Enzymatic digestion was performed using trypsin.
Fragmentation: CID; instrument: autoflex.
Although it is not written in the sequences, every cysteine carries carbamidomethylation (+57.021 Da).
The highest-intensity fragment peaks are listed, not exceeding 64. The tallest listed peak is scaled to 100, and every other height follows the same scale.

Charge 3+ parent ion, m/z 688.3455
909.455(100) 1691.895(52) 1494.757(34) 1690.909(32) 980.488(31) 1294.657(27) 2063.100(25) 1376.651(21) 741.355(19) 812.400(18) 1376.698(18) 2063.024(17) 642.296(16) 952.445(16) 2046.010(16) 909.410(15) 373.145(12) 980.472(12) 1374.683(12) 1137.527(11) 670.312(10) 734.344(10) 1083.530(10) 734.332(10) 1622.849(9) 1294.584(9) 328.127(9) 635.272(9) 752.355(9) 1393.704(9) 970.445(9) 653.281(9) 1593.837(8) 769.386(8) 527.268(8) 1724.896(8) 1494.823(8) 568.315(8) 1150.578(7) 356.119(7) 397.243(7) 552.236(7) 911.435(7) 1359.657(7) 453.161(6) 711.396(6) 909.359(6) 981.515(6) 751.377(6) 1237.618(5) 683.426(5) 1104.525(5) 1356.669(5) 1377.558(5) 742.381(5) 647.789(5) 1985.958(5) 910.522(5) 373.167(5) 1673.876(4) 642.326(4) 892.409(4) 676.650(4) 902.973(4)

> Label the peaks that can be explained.
ion	m/z
y(4)	527.268
y(5) +D	642.296
y(6) +V	741.355
y(7) +A	812.400
y(8) +P	909.455
y(9) +A	980.488
y(11) +GI	1150.578
y(12) +S	1237.618
y(13) +G	1294.657
y(14) +V	1393.704
y(15) +T	1494.757
y(16) +V	1593.837
y(17) +P	1690.909
y(18)²⁺ +N	902.973
b(4)	373.145
b(7) +PVT	670.312
b(8) +V	769.386
b(11) +GSG	970.445
b(12) +I	1083.530
y(8)-NH3	892.409
y(14)-NH3	1376.698
y(17)-NH3	1673.876
b(4)-NH3	356.119
b(6)-NH3	552.236
b(7)-NH3	653.281
b(8)-H2O	751.377
b(8)-NH3	752.355
b(11)-H2O	952.445
prec	2063.024
int. PVTV	397.243

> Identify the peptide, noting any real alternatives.
SGNNPVTVGSGIAPAVDNHTR
Est. probability: 0.99

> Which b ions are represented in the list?
b4, b7, b8, b11 and b12.

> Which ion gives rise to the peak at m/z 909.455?
Peak m/z 909.455 -> y(8): the last 8 residues (PAVDNHTR), charge 1+.

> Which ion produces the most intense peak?
At m/z 909.455 the ion is y(8), which denotes the last 8 residues (PAVDNHTR), charge 1+.